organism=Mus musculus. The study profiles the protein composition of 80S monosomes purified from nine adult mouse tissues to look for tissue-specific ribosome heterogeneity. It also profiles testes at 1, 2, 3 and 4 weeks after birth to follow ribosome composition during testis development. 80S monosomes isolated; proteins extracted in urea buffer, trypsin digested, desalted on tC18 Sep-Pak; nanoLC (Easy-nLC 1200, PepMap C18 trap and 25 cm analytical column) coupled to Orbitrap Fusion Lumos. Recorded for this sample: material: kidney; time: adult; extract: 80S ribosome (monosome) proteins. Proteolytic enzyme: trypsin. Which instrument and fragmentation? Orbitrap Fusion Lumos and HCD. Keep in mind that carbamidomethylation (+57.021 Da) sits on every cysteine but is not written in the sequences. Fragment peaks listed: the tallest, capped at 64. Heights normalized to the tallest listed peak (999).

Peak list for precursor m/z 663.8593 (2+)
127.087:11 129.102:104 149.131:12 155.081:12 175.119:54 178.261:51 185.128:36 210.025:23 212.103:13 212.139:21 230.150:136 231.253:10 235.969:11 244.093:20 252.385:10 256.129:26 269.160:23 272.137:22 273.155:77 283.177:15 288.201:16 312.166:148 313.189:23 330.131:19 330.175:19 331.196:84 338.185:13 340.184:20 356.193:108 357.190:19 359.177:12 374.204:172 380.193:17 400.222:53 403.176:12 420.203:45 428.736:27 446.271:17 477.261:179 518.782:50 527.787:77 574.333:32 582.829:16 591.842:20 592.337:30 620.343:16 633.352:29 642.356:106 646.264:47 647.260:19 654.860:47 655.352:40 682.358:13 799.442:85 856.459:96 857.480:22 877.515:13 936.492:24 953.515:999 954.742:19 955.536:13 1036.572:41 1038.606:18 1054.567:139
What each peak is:
* 175.119 = y1+ +R
* 288.201 = y2+ +L
* 446.271 = y4+ +SA
* 574.333 = y5+ +Q
* 799.442 = y8+ +PGA
* 400.222 = y8++
* 856.459 = y9+ +G
* 428.736 = y9++
* 953.515 = y10+ +P
* 477.261 = y10++
* 1054.567 = y11+ +T
* 527.787 = y11++
* 591.842 = y12++ +K
* 273.155 = b2+ +[Carbamyl]-TK
* 374.204 = b3+ +T
* 682.358 = b7+
* 936.492 = y10-NH3+
* 518.782 = y11-H2O++
* 582.829 = y12-H2O++
* 256.129 = b2-NH3+
* 356.193 = b3-H2O+
* 654.860 = prec-H2O++
* 655.352 = prec-NH3++
* 127.087 = int. PG-CO
* 155.081 = int. PG
* 185.128 = int. AL
* 212.103 = int. GPG
* 212.139 = int. KT-H2O
* 230.150 = int. KT
* 380.193 = int. PGPGA
Proposed sequence: [Carbamyl]-TKTPGPGAQSALR (prob. 0.60); TK[Carbamyl]TPGPGAQSALR (prob. 0.25)
Too few site-determining ions to place the modification firmly.
Source protein: Small ribosomal subunit protein uS11 (Rps14, P62264)
Measured neutral mass: 1325.704 Da